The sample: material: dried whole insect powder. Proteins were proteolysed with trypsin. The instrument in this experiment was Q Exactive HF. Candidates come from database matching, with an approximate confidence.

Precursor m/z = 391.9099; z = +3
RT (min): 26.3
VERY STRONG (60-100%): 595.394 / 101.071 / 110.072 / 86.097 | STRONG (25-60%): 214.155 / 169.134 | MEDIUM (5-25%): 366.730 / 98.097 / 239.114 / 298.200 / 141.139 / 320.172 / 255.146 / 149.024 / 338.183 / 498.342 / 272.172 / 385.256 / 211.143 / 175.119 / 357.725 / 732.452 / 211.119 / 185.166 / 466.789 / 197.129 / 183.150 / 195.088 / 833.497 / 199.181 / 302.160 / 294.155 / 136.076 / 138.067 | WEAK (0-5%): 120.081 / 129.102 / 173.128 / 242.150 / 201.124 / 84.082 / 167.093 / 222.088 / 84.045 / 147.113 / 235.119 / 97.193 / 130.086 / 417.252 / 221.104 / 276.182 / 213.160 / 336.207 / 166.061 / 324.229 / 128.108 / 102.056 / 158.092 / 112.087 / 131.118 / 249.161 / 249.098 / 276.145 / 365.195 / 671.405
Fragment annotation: 175.119 y1 | 272.172 y2 | 385.256 y3 | 498.342 y4 | 595.394 y5 | 298.200 y5²⁺ | 732.452 y6 | 366.730 y6²⁺ | 833.497 y7 | 417.252 y7²⁺ | 466.789 y8²⁺ | 242.150 b2 | 158.092 y1-NH3 | 255.146 y2-NH3 | 101.071 a1 | 214.155 a2 | 173.128 int VT-CO | 183.150 int PL-CO | 185.166 int IV-CO | 201.124 int VT | 211.119 int TH-CO | 211.143 int PL | 213.160 int IV | 221.104 int TH-H2O | 235.119 int HP | 239.114 int TH | 320.172 int VTH-H2O | 324.229 int PLL | 338.183 int VTH | 86.097 imm. L/I | 110.072 imm. H | 112.087 imm. R-NH3
Putative IDs:
1. [Carbamidomethyl]-AIVTHPLLPR, 65%